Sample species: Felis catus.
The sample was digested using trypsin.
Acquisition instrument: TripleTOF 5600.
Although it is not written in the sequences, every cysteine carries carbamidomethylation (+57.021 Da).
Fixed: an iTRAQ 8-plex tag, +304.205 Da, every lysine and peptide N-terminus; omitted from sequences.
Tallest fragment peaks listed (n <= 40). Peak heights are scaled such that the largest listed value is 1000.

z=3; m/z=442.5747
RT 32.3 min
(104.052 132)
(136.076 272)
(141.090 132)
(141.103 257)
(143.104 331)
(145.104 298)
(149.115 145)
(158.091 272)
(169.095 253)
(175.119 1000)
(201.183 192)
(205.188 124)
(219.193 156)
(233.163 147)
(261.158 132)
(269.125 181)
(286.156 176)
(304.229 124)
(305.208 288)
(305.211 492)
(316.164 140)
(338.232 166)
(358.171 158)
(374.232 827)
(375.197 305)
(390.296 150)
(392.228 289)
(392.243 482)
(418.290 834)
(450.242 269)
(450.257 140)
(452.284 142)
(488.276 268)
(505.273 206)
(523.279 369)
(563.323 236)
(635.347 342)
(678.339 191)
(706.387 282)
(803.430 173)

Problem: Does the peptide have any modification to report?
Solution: Nope.

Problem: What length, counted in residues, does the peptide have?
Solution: 9 residues.

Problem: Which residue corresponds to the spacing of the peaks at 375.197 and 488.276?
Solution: The interval measures 113.079 and matches leucine or isoleucine (L/I), residue mass 113.084.

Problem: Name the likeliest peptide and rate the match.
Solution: SMPAFLAER
Match confidence: confident

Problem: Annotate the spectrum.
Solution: Imm-M = 104.052; y1-NH3 = 158.091; y1 = 175.119; y2-H2O = 286.156; tag ion = 305.211; internal PAF = 316.164; y3-NH3 = 358.171; y3 = 375.197; b1 = 392.243; y4 = 488.276; b2-H2O = 505.273; b2 = 523.279; y5 = 635.347; y6 = 706.387; y7 = 803.430

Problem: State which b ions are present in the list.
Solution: b1 and b2.

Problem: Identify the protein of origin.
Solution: Annexin (ANXA3, A0ABI7Z9A7), residues 395 to 403.